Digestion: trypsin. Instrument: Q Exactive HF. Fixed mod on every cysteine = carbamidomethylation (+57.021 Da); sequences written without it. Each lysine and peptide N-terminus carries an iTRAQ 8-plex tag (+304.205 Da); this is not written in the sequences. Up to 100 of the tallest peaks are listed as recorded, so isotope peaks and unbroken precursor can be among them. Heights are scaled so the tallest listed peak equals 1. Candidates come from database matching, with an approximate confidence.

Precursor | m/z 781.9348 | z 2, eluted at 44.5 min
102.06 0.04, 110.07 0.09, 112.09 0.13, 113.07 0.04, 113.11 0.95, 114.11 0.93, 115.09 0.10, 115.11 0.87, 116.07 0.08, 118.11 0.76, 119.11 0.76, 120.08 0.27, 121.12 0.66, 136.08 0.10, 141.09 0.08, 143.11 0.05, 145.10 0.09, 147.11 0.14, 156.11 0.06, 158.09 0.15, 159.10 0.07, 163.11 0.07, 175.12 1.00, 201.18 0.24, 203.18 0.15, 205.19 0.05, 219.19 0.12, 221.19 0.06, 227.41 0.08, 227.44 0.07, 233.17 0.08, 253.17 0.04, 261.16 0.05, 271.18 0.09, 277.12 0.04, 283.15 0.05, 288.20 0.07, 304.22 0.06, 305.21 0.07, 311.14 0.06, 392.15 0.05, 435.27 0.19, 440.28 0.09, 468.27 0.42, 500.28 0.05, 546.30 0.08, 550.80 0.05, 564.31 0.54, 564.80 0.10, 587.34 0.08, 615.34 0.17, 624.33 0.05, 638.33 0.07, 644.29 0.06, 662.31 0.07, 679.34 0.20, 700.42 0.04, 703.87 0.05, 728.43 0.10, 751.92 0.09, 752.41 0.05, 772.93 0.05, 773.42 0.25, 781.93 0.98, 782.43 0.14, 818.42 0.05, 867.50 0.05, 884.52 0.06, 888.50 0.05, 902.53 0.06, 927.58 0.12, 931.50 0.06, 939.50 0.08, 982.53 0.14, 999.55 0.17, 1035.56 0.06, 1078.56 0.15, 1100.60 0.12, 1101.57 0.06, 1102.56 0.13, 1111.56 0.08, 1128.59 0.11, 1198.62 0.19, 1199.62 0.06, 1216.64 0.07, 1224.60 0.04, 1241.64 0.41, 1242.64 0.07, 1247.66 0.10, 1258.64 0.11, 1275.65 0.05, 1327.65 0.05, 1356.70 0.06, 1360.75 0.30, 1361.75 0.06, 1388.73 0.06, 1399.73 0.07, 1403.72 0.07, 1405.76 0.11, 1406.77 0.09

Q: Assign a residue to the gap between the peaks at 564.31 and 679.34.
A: The gap equals 115.03 and corresponds to aspartate (D), which has a residue mass of 115.03.

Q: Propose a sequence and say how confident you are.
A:
* YFIRDEFLR (prob. 99%)

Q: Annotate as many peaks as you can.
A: y1 (175.12), prec++ (781.93), reporter ion (113.11), reporter ion (114.11), reporter ion (115.11), reporter ion (119.11), reporter ion (118.11), reporter ion (121.12), y4 (564.31), b1 (468.27), a8 (1360.75), prec-NH3++ (773.42), y5 (679.34), y3 (435.27), b5 (999.55), b2 (615.34), y8-NH3 (1078.56), y1-NH3 (158.09), b5-NH3 (982.53), prec++ 13C (782.43), immonium R-NH3 (112.09), a6 (1100.60), b6 (1128.59), b7-NH3 (1258.64), a7 (1247.66), b6++ (564.80), b3 (728.43), immonium Y (136.08), a1 (440.28), y2-NH3 (271.18), b6-NH3 (1111.56), y4-H2O (546.30), a2 (587.34), internal FI-CO (233.17), y5-NH3 (662.31), b7++ (638.33), y2 (288.20), y7-NH3 (931.50), b8 (1388.73), a8 13C (1361.75), b4 (884.52), y6-NH3 (818.42), b7 (1275.65), b4-NH3 (867.50), internal FI (261.16), b5++ (500.28), internal DEF (392.15), prec-H2O++ (772.93), internal EF (277.12), a3 (700.42), immonium E (102.06)

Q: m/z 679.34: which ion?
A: At m/z 679.34 the ion is y5, which denotes the last 5 residues (DEFLR), charge 1+.

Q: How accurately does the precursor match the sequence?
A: Referenced to the computed m/z of 781.9353, the error is -0.6 ppm.